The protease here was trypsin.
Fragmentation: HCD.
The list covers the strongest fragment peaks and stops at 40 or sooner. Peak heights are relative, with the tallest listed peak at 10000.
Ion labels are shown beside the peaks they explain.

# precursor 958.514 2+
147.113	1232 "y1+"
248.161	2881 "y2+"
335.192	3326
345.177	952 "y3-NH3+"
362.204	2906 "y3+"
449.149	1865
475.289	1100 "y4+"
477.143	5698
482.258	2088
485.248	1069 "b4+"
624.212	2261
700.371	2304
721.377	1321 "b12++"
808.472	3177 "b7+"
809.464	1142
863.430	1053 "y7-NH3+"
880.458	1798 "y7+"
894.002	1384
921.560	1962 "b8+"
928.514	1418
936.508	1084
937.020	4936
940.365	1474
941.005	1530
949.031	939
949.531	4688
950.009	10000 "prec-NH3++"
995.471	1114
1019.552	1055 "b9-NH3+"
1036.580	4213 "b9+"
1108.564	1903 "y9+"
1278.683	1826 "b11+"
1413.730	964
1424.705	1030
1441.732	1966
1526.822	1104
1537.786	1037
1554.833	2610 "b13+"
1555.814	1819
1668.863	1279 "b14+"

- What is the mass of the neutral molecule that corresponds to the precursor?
  From (m/z − 1.00728) × 2 we get 1915.013 Da.

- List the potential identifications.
  1) [+43.0058]-RTPSPLILDQNYINTK (99%)

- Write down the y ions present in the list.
  y1, y2, y3, y4, y7 and y9.

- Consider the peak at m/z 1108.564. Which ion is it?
  Ion y9+ is the peak at m/z 1108.564: the last 9 residues (LDQNYINTK), charge 1+.